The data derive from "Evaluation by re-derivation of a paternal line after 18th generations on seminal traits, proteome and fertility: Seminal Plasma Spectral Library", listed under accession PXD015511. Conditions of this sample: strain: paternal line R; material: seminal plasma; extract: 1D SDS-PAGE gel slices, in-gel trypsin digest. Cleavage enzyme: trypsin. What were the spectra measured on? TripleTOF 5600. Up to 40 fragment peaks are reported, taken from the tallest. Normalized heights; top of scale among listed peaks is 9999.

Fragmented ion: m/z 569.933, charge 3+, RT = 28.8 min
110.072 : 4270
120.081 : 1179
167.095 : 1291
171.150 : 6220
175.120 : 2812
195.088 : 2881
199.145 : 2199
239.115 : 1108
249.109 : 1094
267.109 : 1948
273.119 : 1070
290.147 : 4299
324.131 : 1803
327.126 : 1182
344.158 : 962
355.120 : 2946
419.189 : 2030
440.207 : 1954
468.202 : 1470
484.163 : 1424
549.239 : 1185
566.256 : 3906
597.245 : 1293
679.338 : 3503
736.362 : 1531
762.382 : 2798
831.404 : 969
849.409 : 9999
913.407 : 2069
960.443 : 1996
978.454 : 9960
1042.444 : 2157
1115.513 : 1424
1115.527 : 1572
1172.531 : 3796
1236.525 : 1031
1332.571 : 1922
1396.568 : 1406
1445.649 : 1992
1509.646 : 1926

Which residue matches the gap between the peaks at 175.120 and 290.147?
A residue mass of 115.027, that of aspartate (D), matches the observed gap of 115.027.

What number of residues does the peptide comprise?
Its length is 14 residues.

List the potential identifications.
VVLC[Carbamidomethyl]GHESM[Oxidation]LFEDR (confidence 99%)

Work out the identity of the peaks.
y1 +R (175.12), y2 +D (290.15), y3 +E (419.19), y4 +F (566.26), y5 +L (679.34), y7 +SM[Oxidation] (913.41), y8 +E (1042.44), y10 +GH (1236.53), y11 +C[Carbamidomethyl] (1396.57), y12 +L (1509.65), b2 +VV (199.15), y2-NH3 (273.12), y4-NH3 (549.24), y6-CH4SO (762.38), y7-CH4SO (849.41), y8-CH4SO (978.45), y9-CH4SO (1115.51), y10-CH4SO (1172.53), y11-CH4SO (1332.57), y12-CH4SO (1445.65), a2 (171.15), internal GH-CO (167.10), internal GH (195.09), internal HE-CO (239.12), internal HE (267.11), internal GHE (324.13), internal C[Carbamidomethyl]GH (355.12), internal LC[Carbamidomethyl]GH (468.20), internal C[Carbamidomethyl]GHE (484.16), immonium H (110.07), immonium F (120.08)